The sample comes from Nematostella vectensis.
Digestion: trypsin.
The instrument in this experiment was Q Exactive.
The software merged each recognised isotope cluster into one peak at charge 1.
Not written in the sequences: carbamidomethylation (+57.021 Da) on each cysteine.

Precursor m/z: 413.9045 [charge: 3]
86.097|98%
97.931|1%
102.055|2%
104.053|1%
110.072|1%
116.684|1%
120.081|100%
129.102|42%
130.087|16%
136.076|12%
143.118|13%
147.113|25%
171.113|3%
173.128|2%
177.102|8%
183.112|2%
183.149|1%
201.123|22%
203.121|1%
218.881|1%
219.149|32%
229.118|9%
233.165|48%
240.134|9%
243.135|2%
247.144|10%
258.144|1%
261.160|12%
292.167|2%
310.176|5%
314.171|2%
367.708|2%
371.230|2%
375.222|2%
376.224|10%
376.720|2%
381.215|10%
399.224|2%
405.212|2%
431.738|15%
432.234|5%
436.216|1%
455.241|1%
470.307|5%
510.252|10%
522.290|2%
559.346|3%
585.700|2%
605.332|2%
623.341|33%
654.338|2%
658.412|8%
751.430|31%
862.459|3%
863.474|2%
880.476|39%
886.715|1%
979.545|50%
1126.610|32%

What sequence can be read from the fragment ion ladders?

For the precursor at m/z 413.9045 in charge state 3+, the neutral mass is 1238.692 Da.

From the C-terminus, the y series, with water plus one proton (19.018) as its origin:
y1 147.113: +128.095 = K
y2 310.176: +163.063 = Y
y3 381.215: +71.039 = A
y4 510.252: +129.037 = E
y5 623.341: +113.089 = L/I
y6 751.430: +128.089 = K
y7 880.476: +129.046 = E
y8 979.545: +99.069 = V
y9 1126.610: +147.065 = F
Whole peptide (MH+) minus the last y ion: 113.09 = L/I

With a calculated mass of 1238.691 Da, LFVEKLEAYK is the matched peptide. Caveat: nothing in these steps tells L from I.

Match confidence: 99%
Peak annotations: y_1 at 147.113, y_2 at 310.176, y_3 at 381.215, y_4 at 510.252, y_5 at 623.341, y_6 at 751.430, y_6^2 at 376.224, y_7 at 880.476, y_8 at 979.545, y_9 at 1126.610, b_2 at 261.160, y_1-H2O at 129.102, y_1-NH3 at 130.087, y_2-H2O at 292.167, y_5-H2O at 605.332, y_6-NH3^2 at 367.708, y_7-H2O at 862.459, y_7-H2O^2 at 431.738, y_7-NH3^2 at 432.234, a_2 at 233.165, int(VE-CO) at 201.123, int(FV-CO) at 219.149, int(VE) at 229.118, int(EK-H2O) at 240.134, int(LE) at 243.135, int(FV) at 247.144, int(EK) at 258.144, int(LEA) at 314.171, int(EKL) at 371.230, Imm-L/I at 86.097, Imm-E at 102.055, Imm-F at 120.081, Imm-Y at 136.076